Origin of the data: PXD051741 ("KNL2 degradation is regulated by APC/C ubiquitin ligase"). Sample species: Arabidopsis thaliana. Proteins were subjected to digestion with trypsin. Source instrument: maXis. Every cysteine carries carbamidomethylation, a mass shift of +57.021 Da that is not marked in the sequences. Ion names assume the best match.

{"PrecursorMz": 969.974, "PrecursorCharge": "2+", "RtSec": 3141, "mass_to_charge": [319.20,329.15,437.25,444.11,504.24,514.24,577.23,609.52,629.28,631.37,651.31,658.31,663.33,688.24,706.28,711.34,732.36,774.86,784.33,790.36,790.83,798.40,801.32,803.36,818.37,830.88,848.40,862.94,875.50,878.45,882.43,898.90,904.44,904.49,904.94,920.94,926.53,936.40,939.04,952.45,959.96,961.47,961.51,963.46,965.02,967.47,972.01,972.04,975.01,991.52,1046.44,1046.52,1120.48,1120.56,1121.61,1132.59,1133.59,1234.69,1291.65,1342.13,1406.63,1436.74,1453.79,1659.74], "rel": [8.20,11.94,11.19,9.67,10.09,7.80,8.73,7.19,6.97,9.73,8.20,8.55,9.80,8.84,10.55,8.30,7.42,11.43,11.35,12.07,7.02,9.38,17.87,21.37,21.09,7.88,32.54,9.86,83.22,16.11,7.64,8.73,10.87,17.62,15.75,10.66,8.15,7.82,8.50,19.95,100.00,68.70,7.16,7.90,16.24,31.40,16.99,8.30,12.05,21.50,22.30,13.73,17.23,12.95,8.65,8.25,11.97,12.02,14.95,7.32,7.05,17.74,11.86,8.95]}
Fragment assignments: 319.20 -> y3, 631.37 -> y6, 875.50 -> y8, 1121.61 -> y10, 1234.69 -> y11, 1436.74 -> y13, 818.37 -> b8, 688.24 -> b7-NH3, 801.32 -> b8-NH3, 1046.44 -> b10-H2O, 790.36 -> a8, 961.47 -> precursor-NH3++
Suggested sequence: QSTGESDLM[Oxidation]VPFQLAATK (confidence 0.90)
PTMs: oxidation on M9
Chemical formula: C83H135N21O30S
Matched intensity: 29%
Measured neutral mass: 1937.933 Da
Stretches of unproven order: Q1-E5, S6-D7, M9-V10, P11-F12, Q13-A15, A16-K18